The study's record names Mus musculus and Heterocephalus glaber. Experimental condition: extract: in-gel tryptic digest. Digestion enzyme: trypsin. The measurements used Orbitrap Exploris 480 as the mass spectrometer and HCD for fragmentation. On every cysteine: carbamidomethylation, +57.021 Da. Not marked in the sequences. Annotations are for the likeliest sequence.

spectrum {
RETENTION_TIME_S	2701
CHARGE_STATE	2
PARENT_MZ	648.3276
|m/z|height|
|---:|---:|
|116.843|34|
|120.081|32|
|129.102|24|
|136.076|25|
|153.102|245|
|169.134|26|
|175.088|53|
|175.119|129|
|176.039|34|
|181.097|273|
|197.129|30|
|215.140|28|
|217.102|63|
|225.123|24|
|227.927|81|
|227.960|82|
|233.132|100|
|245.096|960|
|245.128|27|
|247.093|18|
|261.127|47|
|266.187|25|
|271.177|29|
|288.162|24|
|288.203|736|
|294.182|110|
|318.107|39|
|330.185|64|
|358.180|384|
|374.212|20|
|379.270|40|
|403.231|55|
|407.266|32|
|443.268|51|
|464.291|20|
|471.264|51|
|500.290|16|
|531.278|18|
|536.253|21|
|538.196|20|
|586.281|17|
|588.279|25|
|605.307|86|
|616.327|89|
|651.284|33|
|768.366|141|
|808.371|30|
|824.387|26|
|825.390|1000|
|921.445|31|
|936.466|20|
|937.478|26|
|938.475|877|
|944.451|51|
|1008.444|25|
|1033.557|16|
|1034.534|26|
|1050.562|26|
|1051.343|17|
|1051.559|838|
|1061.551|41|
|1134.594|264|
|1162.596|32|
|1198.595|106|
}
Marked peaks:
175.119	y(1) +R
288.203	y(2) +L
403.231	y(3) +D
605.307	y(4) +W[Oxidation]
768.366	y(5) +Y
825.390	y(6) +G
938.475	y(7) +L
1051.559	y(8) +I
1198.595	y(9) +M[Oxidation]
245.096	b(2) +PM[Oxidation]
358.180	b(3) +I
471.264	b(4) +L
1008.444	b(8)
271.177	y(2)-NH3
588.279	y(4)-NH3
808.371	y(6)-NH3
921.445	y(7)-NH3
1033.557	y(8)-H2O
1034.534	y(8)-NH3
1134.594	y(9)-CH4SO
181.097	b(2)-CH4SO
294.182	b(3)-CH4SO
407.266	b(4)-CH4SO
464.291	b(5)-CH4SO
944.451	b(8)-CH4SO
217.102	a(2)
330.185	a(3)
443.268	a(4)
616.327	p-CH4SO++
233.132	internal M[Oxidation]I-CO
261.127	internal M[Oxidation]I
318.107	internal W[Oxidation]D
374.212	internal M[Oxidation]IL
536.253	internal LGYW[Oxidation]
538.196	internal GYW[Oxidation]D
136.076	imm Y
Match: PM[Oxidation]ILGYW[Oxidation]DLR
Certainty: 90%
Mods: oxidation on M2 and oxidation on W7 | Chemical formula: C60H90N14O16S | Theoretical neutral mass: 1294.6380 Da | Precursor mass error: +2.0 ppm | Share of listed intensity explained: 86% | Bond coverage: 9 of 9 | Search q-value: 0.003 | Protein: Glutathione S-transferase (LOC101705794, A0AAX6PK27) | Measured neutral mass: 1294.641 Da | Order not fixed by the main ion series: none